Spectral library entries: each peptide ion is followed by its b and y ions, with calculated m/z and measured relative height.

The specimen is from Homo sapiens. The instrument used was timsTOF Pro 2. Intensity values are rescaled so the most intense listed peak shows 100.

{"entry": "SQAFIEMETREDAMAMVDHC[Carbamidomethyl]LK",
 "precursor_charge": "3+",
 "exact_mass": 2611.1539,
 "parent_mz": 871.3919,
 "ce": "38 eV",
 "mz": [386.195, 434.203, 451.715, 487.233, 557.286, 672.313, 719.319, 902.422, 903.403, 973.459, 1089.986],
 "RelativeIntensity": [100, 41, 60, 56, 49, 32, 72, 27, 39, 36, 52],
 "label": ["y6++", "b4", "y7++", "y8++", "y4", "y5", "b12++", "y7", "y15++", "y8", "y18++"]}

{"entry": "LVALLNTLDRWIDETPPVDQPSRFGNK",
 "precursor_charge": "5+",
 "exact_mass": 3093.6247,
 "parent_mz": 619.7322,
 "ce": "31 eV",
 "mz": [213.160, 397.281, 465.246, 467.249, 510.365, 524.762, 574.296, 621.347, 622.823, 671.349, 704.919, 721.873, 725.456, 762.433, 805.432, 843.908, 900.450, 933.490, 1048.517, 1295.747, 1341.691],
 "RelativeIntensity": [50, 25, 10, 59, 55, 32, 48, 36, 100, 69, 73, 48, 36, 56, 33, 39, 27, 60, 42, 15, 16],
 "label": ["b2", "b4", "y4", "y8++", "b5", "y9++", "y10++", "y5", "y11++", "y12++", "b12++", "y13++", "b7", "b13++", "y7", "y15++", "y16++", "y8", "y9", "b11", "y12"]}

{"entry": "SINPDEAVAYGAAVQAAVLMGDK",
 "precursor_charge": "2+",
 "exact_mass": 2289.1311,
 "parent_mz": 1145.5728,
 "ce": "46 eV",
 "mz": [450.202, 656.289, 662.354, 727.326, 733.391, 804.428, 826.394, 897.431, 932.487, 1031.555, 1060.495, 1102.593, 1117.516, 1173.630, 1188.553, 1230.651, 1259.590, 1464.752, 1486.717, 1563.820],
 "RelativeIntensity": [100, 74, 70, 69, 50, 76, 50, 57, 50, 77, 17, 79, 22, 64, 76, 43, 55, 42, 75, 50],
 "label": ["y4", "b6", "y6", "b7", "y7", "y8", "b8", "b9", "y9", "y10", "b10", "y11", "b11", "y12", "b12", "y13", "b13", "y15", "b15", "y16"]}

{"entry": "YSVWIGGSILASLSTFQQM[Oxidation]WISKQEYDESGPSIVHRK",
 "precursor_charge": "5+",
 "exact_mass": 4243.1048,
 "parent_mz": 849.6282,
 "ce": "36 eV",
 "mz": [251.103, 440.273, 490.785, 649.334, 694.352, 706.356, 758.873, 763.377, 822.902, 836.510, 850.409, 893.532, 963.493, 980.564, 1076.578, 1080.048, 1109.606, 1217.595, 1224.633, 1234.647, 1281.624, 1449.198],
 "RelativeIntensity": [12, 47, 100, 42, 79, 30, 69, 30, 73, 35, 36, 13, 22, 51, 38, 61, 14, 15, 37, 45, 31, 53],
 "label": ["b2", "y3", "y9++", "b5", "y12++", "b6", "y13++", "b7", "y14++", "y7", "b8", "y8", "b9", "y9", "b10", "y18++", "y10", "y20++", "y11", "b12", "y21++", "y24++"]}

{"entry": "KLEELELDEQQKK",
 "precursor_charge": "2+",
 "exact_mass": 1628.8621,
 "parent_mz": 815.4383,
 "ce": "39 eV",
 "mz": [242.186, 403.266, 531.325, 613.356, 660.367, 742.398, 775.394, 855.482, 888.479, 970.509, 1017.521, 1099.552, 1130.605, 1227.610, 1355.669, 1388.690, 1483.764],
 "RelativeIntensity": [58, 47, 53, 54, 50, 71, 33, 39, 37, 59, 47, 60, 100, 24, 50, 35, 37],
 "label": ["b2", "y3", "y4", "b5", "y5", "b6", "y6", "b7", "y7", "b8", "y8", "b9", "y9", "b10", "b11", "y11", "b12"]}

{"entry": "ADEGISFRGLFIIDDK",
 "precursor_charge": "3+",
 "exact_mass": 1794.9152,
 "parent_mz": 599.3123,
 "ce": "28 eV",
 "mz": [262.140, 316.114, 486.219, 490.251, 523.767, 603.335, 612.343, 655.859, 712.401, 740.912, 750.403, 805.433, 862.946, 920.509],
 "RelativeIntensity": [45, 42, 47, 42, 22, 37, 65, 65, 45, 61, 33, 100, 55, 36],
 "label": ["y2", "b3", "b5", "y4", "b10++", "y5", "y10++", "y11++", "y12++", "y13++", "y6", "y14++", "y15++", "y8"]}